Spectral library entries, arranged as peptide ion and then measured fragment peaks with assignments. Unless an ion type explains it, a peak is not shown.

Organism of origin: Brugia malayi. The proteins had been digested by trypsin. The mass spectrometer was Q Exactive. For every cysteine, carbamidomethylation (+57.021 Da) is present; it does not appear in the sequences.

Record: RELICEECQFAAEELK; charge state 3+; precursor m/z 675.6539
101.071 24 immonium Q
102.055 72 immonium E
120.081 100 immonium F
129.102 74 y1-H2O
130.086 25 y1-NH3
133.043 72 immonium C(cam)
147.112 38 y1
260.195 16 y2
269.125 15 b2-NH3
286.150 12 b2
399.234 31 b3
419.120 12 internal CEE
484.322 28 a4
512.318 60 b4
589.318 35 y5
660.354 36 y6
672.346 25 b5
773.393 18 a6
801.389 38 b6
807.422 38 y7
902.436 21 a7
930.433 31 b7
935.481 14 y8
1095.511 12 y9
Match confidence: 99%

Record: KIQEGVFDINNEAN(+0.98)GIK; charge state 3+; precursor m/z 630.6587
101.071 8 immonium Q
102.055 28 immonium E
120.080 100 immonium F
129.102 55 y1-H2O
130.086 16 y1-NH3
143.117 6 internal GI-CO
147.112 38 y1
157.096 6 internal GV
171.112 9 internal GI
187.070 11 internal EG
201.086 7 internal EA
201.122 21 internal DI-CO
228.133 6 internal IN
229.092 7 internal NN
229.117 9 internal DI
240.096 7 internal QE-H2O
244.092 7 internal NE
258.107 12 internal QE
260.196 7 y2
263.101 19 internal FD
317.217 20 y3
370.242 6 b3
414.196 6 internal QEGV
432.243 24 y4
503.279 27 y5
614.314 5 y6-H2O
624.980 6 precursor-NH3+++
632.321 10 y6
655.373 32 b6
746.365 14 y7
802.439 9 b7
843.381 11 y8-NH3
860.405 25 y8
917.466 43 b8
Match confidence: 99%